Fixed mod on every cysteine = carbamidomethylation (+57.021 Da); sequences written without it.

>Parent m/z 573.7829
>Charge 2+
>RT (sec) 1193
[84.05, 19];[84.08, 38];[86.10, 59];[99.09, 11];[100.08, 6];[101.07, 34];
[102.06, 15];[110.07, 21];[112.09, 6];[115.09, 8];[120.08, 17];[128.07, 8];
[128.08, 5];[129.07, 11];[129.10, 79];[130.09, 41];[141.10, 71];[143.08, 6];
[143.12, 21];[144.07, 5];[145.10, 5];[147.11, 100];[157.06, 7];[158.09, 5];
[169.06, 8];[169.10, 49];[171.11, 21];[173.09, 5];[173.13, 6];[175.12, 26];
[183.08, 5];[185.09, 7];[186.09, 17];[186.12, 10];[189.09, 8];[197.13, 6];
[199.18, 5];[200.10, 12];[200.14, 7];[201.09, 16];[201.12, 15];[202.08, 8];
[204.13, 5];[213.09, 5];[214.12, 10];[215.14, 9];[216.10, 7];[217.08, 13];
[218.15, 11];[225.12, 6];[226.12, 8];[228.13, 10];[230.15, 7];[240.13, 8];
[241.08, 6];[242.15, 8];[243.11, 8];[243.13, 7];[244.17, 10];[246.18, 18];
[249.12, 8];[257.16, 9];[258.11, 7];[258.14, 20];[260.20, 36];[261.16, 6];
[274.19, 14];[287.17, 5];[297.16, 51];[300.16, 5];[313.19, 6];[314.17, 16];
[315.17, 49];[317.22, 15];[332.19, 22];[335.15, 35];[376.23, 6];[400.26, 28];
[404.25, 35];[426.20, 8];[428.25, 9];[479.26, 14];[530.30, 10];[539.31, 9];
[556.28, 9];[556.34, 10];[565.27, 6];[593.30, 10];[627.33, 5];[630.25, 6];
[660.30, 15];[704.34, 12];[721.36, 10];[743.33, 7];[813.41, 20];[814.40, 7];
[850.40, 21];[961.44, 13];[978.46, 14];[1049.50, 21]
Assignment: PAQEQNFGQK (confidence 0.99)
Formula: C49H75N15O17; Monoisotopic mass: 1145.5465 Da; Explained intensity: 47%; Backbone bonds with an ion: 8 of 9; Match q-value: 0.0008; Order not shown by the fragments: G8-Q9
Explained peaks:
| m/z | ion |
|---|---|
| 84.05 | E-H2O immonium |
| 84.08 | K-NH3 immonium |
| 101.07 | Q immonium |
| 102.06 | E immonium |
| 120.08 | F immonium |
| 129.10 | y_1-H2O |
| 130.09 | y_1-NH3 |
| 141.10 | a_2 |
| 147.11 | y_1 |
| 169.10 | b_2 |
| 257.16 | y_2-H2O |
| 258.14 | y_2-NH3 |
| 297.16 | b_3 |
| 315.17 | y_3-NH3 |
| 332.19 | y_3 |
| 426.20 | b_4 |
| 479.26 | y_4 |
| 565.27 | p-NH3++ |
| 593.30 | y_5 |
| 704.34 | y_6-NH3 |
| 721.36 | y_6 |
| 850.40 | y_7 |
| 961.44 | y_8-NH3 |
| 978.46 | y_8 |
| 1049.50 | y_9 |

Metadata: Species in the dataset: Caenorhabditis elegans and Homo sapiens. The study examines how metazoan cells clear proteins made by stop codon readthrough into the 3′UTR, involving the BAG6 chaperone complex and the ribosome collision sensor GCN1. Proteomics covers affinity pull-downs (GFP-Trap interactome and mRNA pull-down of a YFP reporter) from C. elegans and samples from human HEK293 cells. The peptides come from proteins digested with trypsin. Setup: Q Exactive HF, HCD.